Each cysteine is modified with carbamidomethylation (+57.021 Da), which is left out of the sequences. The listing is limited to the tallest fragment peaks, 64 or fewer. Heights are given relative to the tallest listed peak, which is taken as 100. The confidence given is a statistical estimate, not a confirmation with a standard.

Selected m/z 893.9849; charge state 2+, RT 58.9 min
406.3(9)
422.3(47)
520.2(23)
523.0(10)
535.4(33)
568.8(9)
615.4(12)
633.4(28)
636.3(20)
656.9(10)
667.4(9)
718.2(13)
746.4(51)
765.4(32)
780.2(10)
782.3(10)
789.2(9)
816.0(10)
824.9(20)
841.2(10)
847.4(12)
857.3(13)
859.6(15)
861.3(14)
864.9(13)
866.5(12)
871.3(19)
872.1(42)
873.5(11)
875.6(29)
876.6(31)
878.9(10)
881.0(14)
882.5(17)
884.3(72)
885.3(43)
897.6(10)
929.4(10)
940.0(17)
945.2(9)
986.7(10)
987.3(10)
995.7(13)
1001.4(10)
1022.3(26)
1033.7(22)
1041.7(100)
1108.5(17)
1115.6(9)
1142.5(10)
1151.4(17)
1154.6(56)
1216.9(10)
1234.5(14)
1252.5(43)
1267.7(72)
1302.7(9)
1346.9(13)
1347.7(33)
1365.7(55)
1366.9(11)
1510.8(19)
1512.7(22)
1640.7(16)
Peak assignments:
* 422.3 = y3 +FQK
* 535.4 = y4 +L
* 636.3 = y5 +T
* 765.4 = y6 +E
* 1041.7 = y8 +FE
* 1154.6 = y9 +L
* 1267.7 = y10 +I
* 1510.8 = y13 +SGV
* 520.2 = b5
* 633.4 = b6 +I
* 746.4 = b7 +L
* 1252.5 = b11
* 1365.7 = b12 +L
* 1512.7 = b13 +F
* 615.4 = b6-H2O
* 1347.7 = b12-H2O
Candidates:
1. YISGVILFEETLFQK (99%)
Theoretical neutral mass: 1785.9553 Da | Protein match: Fructose-bisphosphate aldolase (RL4012, Q1MC30) | Protein positions: 53-67 | Measured neutral mass: 1785.955 Da

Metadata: Taxonomy: Rhizobium johnstonii 3841. Proteins were digested with trypsin. For these measurements the instrument was LTQ Orbitrap and fragmentation was done by CID. Fragment tolerance: 0.5 m/z.